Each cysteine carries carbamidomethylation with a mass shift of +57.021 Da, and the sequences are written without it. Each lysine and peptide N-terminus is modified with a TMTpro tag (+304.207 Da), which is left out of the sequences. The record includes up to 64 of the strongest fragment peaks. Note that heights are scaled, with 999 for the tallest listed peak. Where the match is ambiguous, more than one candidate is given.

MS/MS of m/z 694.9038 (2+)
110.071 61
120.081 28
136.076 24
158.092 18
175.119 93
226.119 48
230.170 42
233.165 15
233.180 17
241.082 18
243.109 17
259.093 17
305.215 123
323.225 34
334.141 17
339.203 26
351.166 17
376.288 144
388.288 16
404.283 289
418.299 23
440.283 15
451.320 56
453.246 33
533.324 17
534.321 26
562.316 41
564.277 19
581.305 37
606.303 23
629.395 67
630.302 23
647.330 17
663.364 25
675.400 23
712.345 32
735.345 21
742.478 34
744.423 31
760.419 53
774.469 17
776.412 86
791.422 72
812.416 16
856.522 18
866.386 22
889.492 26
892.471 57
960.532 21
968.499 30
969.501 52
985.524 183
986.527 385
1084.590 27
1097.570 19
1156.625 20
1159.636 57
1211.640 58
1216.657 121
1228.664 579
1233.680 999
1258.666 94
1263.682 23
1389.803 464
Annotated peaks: 175.12 -> y1 +R; 647.33 -> y5; 760.42 -> y6 +L; 985.52 -> y8 +PQ; 404.28 -> b1 +V; 629.40 -> b3 +PQ; 742.48 -> b4 +L; 856.52 -> b5 +N; 158.09 -> y1-NH3; 630.30 -> y5-NH3; 968.50 -> y8-NH3; 376.29 -> a1; 305.22 -> cleaved tag
Likeliest peptide: VPQLNQMVR
Posterior probability: 0.99
Close rivals: none
Formula: C54[13C]7H106N16[15N]2O16S
Precursor mass error: +0.0 ppm
Backbone bonds with an ion: 5 of 8
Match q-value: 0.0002
Protein: Transferrin receptor protein 1 (Tfrc, Q99376)
Species: Rattus norvegicus
Measured neutral mass: 1387.793 Da
Residues whose order the peaks leave open: P2-Q3, Q6-V8

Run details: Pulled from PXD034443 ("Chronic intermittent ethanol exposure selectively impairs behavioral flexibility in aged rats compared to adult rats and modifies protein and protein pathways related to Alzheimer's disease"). The sample was sourced from Rattus norvegicus. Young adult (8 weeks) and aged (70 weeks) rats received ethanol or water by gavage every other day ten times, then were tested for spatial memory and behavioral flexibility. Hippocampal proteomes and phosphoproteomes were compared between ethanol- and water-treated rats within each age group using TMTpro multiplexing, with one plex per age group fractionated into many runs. Digest: trypsin. Measured on Q Exactive HF.